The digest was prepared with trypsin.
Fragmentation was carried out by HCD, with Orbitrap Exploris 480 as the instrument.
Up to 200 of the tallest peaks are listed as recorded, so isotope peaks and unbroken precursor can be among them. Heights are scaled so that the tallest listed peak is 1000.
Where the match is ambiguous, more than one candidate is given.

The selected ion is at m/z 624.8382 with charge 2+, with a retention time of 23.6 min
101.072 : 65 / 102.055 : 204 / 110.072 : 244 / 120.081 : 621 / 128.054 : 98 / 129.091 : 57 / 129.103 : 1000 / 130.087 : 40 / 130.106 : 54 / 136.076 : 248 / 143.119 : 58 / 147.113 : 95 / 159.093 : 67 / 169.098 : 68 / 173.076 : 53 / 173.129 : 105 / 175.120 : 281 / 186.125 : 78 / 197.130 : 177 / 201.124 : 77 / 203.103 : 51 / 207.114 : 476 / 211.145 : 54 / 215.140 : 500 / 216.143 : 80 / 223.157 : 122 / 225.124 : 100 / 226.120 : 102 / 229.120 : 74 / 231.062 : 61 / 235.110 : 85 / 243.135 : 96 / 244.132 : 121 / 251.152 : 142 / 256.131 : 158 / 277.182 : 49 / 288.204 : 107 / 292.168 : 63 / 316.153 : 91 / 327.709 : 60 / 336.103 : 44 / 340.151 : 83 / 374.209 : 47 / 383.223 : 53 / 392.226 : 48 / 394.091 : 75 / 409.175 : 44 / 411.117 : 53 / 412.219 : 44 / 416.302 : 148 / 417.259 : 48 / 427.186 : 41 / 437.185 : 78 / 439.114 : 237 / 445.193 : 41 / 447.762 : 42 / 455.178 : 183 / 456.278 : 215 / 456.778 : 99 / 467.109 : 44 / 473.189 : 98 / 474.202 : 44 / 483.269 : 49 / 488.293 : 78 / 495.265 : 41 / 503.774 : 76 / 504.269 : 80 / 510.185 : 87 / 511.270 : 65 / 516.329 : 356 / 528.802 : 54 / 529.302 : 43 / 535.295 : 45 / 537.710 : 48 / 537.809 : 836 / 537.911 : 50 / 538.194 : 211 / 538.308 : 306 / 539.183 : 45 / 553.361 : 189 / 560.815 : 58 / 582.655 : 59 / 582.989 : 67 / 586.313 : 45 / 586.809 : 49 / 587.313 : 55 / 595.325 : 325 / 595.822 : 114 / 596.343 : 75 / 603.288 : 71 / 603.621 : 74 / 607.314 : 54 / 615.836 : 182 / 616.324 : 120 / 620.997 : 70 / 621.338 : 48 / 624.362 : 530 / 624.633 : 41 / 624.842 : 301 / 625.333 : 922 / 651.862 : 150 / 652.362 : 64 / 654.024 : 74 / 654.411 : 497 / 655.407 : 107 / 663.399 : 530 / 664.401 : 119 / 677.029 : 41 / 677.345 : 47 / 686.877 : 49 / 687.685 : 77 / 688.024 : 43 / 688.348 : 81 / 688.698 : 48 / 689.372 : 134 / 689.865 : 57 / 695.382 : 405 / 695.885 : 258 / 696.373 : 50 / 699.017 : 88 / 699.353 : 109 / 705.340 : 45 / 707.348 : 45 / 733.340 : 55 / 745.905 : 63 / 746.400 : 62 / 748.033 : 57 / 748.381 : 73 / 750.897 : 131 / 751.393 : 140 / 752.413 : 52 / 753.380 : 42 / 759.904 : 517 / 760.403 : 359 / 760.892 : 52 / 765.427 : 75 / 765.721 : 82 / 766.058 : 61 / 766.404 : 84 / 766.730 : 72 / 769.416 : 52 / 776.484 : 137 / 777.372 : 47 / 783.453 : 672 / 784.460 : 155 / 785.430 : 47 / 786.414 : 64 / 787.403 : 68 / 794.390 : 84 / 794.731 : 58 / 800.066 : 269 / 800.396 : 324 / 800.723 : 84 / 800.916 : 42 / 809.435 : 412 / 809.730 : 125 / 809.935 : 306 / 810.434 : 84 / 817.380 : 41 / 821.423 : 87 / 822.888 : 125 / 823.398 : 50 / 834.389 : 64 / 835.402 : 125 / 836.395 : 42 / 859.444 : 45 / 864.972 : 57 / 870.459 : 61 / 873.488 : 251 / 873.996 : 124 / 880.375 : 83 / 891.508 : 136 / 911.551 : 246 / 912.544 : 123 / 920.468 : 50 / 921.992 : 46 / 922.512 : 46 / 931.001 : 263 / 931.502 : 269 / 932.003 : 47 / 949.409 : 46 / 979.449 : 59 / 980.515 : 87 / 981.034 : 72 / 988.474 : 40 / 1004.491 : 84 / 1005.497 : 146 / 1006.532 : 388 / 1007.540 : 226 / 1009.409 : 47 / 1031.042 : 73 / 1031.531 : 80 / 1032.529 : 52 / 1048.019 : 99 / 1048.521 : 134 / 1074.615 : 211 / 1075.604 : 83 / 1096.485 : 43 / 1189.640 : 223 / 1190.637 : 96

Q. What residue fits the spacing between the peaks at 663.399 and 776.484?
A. The separation is 113.085, consistent with leucine or isoleucine (L/I) at residue mass 113.084.

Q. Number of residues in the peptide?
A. A total of 11 residues.

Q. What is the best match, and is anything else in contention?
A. EIDDLFGGRVK
Certainty: very strong

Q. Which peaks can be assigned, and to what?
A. 129.103: y1-H2O, 120.081: Imm-F, 663.399: y6, 215.140: a2, 1006.532: y9, 516.329: y5, 873.488: y8-H2O, 1007.540: y9 iso1, 102.055: a1, 455.178: b4-H2O, 615.836: prec-H2O++, 776.484: y7, 891.508: y8, 616.324: prec-NH3++, 664.401: y6 iso1, 225.124: b2-H2O, 473.189: b4, 243.135: b2, 147.113: y1, 340.151: b3-H2O, 216.143: a2 iso1, 503.774: y9++, 733.340: b6, 130.106: y1-H2O iso1, 495.265: y9-NH3++, 445.193: a4, 130.087: y1-NH3